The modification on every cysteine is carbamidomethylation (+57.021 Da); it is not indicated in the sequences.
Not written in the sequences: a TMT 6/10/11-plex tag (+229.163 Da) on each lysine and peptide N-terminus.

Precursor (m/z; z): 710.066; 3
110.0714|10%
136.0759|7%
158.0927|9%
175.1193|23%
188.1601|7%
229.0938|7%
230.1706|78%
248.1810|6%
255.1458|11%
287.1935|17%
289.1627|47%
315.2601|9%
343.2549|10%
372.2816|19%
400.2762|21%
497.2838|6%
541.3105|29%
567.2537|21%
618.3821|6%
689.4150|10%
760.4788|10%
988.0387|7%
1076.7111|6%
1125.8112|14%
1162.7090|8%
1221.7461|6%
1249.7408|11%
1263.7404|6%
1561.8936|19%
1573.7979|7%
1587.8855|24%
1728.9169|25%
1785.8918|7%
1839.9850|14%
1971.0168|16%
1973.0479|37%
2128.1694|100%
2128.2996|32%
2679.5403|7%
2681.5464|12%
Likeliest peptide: GIPSGMETLKDTPAPR
P(correct): 0.80
Runners-up: something unlisted, probability 0.20
Precursor neutral mass: 2127.176 Da
Peak identities:
110.0714|10% = unassigned
136.0759|7% = unassigned
158.0927|9% = y1-NH3
175.1193|23% = y1
188.1601|7% = unassigned
229.0938|7% = unassigned
230.1706|78% = intact tag
248.1810|6% = unassigned
255.1458|11% = y2-NH3
287.1935|17% = b1
289.1627|47% = unassigned
315.2601|9% = unassigned
343.2549|10% = unassigned
372.2816|19% = a2
400.2762|21% = b2
497.2838|6% = unassigned
541.3105|29% = y5
567.2537|21% = unassigned
618.3821|6% = unassigned
689.4150|10% = unassigned
760.4788|10% = unassigned
988.0387|7% = unassigned
1076.7111|6% = unassigned
1125.8112|14% = unassigned
1162.7090|8% = unassigned
1221.7461|6% = unassigned
1249.7408|11% = unassigned
1263.7404|6% = unassigned
1561.8936|19% = unassigned
1573.7979|7% = unassigned
1587.8855|24% = b11
1728.9169|25% = y14
1785.8918|7% = unassigned
1839.9850|14% = b14-NH3
1971.0168|16% = unassigned
1973.0479|37% = unassigned
2128.1694|100% = unassigned
2128.2996|32% = unassigned
2679.5403|7% = unassigned
2681.5464|12% = unassigned

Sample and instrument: Organism: Homo sapiens. Recorded for this sample: material: esophageal biopsy; multiplexed: Barrett's esophagus, paired adjacent normal and non-Barrett's control biopsies. Peptides were produced with trypsin as the protease. Spectra from Q Exactive HF-X. Where isotope peaks gave a fragment's charge, it was converted to its singly charged m/z.